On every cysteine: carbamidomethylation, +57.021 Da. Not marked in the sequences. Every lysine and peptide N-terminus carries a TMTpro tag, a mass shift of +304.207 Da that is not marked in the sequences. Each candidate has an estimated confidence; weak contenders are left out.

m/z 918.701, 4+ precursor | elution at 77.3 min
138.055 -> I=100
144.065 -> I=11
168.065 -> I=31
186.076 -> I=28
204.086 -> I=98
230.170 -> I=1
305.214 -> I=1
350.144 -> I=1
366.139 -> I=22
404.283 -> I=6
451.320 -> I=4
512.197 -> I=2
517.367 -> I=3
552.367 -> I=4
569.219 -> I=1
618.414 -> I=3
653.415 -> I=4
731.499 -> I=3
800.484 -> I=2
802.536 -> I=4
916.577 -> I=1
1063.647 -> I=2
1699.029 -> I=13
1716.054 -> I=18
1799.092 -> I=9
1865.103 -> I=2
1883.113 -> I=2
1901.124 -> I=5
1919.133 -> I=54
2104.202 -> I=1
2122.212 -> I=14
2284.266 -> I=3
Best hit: VLTLANFTTK carrying about 1956 Da of N-glycan of unsettled composition (0.90)
Precursor neutral mass: 3670.775 Da
Peak assignments: HexNAc fragment at 138.055, HexNAc fragment at 144.065, HexNAc-2H2O at 168.065, HexNAc-H2O at 186.076, HexNAc at 204.086, cleaved tag at 305.214, HexHexNAc at 366.139, b1 at 404.283, y1 at 451.320, HexHexNAcFuc at 512.197, b2 at 517.367, y2 at 552.367, b3 at 618.414, y3 at 653.415, b4 at 731.499, y4 at 800.484, b5 at 802.536, b6 at 916.577, b7 at 1063.647, Y0 at 1716.054, Y1 at 1919.133, Y2 at 2122.212, Y3 at 2284.266

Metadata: Source species: Rattus norvegicus. Conditions of this sample: material: hippocampus; time: aged (70 weeks old at start); tmt mix: ethanol gavage and water gavage rats; fraction: 19. Digestion: trypsin. The mass spectrometer used for acquisition was Q Exactive HF.